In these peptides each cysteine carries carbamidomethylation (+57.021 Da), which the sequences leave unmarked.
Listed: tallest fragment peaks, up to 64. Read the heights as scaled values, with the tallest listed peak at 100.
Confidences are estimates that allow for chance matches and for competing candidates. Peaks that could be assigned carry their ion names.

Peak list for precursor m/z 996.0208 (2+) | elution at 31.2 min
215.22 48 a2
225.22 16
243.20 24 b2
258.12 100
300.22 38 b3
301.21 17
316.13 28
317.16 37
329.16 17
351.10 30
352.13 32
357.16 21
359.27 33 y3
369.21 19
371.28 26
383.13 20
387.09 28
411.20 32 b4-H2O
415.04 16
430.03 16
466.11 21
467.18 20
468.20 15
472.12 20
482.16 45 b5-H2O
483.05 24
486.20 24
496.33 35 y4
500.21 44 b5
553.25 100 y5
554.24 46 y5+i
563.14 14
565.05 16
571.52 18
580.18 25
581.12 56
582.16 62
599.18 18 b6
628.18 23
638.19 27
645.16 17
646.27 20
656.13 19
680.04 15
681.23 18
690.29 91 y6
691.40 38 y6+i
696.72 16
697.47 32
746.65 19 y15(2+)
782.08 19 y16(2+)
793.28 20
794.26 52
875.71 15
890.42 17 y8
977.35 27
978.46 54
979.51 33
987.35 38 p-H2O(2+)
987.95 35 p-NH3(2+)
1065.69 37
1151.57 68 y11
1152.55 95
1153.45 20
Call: EIGEAVGLASSSTVHGHLAR [0.99]
Theoretical neutral mass: 1990.0232 Da | Precursor mass error: +1.9 ppm | Cleavages seen: 11 of 19 | Protein match: LexA repressor (lexA, P31080) | Residues: 30-49 | Organism: Bacillus subtilis | Observed mass: 1990.027 Da | Order not shown by the fragments: E1-I2, G7-A9, T13-V14, L18-R20

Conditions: Material from Bacillus subtilis subsp. subtilis NCIB 3610 = ATCC 6051 = DSM 10 was analysed. Recorded for this sample: strain: NCIB 3610; material: pellicle biofilm cells; time: 28 h. The digestion used trypsin. Which fragmentation method? HCD. Fragment masses are of low resolution, good to about 0.5 m/z.